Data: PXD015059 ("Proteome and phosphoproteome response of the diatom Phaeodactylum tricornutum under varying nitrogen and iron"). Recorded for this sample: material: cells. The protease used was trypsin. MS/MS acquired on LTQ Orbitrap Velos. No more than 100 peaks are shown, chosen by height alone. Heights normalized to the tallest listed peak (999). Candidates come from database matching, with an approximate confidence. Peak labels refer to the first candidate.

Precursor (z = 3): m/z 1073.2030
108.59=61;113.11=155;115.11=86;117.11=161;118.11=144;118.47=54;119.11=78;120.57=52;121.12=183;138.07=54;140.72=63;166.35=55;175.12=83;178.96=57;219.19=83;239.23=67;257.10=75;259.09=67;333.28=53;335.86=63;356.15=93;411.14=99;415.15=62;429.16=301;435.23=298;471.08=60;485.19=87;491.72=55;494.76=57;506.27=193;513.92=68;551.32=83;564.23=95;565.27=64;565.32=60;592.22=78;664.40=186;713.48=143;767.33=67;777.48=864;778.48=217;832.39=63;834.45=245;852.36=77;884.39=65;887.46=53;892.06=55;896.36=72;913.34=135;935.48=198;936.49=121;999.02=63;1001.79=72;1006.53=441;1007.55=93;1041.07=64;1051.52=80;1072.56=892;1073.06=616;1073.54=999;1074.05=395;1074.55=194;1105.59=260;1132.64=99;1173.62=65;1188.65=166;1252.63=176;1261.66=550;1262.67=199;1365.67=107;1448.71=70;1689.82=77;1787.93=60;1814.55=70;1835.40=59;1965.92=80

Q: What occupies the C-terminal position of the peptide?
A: Residue: arginine (R).

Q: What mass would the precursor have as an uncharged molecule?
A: Mass (neutral) 3216.587 Da, computed as (m/z − 1.00728) × 3.

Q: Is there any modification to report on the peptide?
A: Yes, record an iTRAQ 8-plex tag on the N-terminus, oxidation on M2 and oxidation on M15.

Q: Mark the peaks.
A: 777.48: b4 | 1261.66: b8 | 1006.53: y10 | 429.16: internal PDTD | 435.23: y3 | 1105.59: y11 | 834.45: y8 | 778.48: b4 13C | 1262.67: b8 13C | 935.48: y9 | 506.27: y4 | 664.40: b3 | 121.12: tag reporter | 1252.63: y12 | 117.11: tag reporter | 113.11: tag reporter | 118.11: tag reporter | 713.48: b4-64 | 936.49: y9 13C | 1132.64: b7 | 485.19: internal PEEE | 115.11: tag reporter | 551.32: b2 | 175.12: y1 | 119.11: tag reporter | 592.22: internal PDTDY | 1689.82: b12 | 259.09: internal EE | 494.76: y10-18^2

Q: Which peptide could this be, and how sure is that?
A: [iTRAQ8plex]-VM[Oxidation]LLPEEEPDTDYIM[Oxidation]VATGTGIAPYR
Assignment confidence: 99%
Runners-up: -

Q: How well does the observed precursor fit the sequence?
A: The calculated m/z comes out at 1073.2032, for an error of -0.2 ppm.

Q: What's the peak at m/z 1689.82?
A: The peak at m/z 1689.82 is b12: the first 12 residues (VMLLPEEEPDTD), charge 1+.

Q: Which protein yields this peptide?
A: ferredoxin--NADP(+) reductase (PHATRDRAFT_23717, B7GCT8), residues 179 to 204.

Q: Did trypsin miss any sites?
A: No site was missed.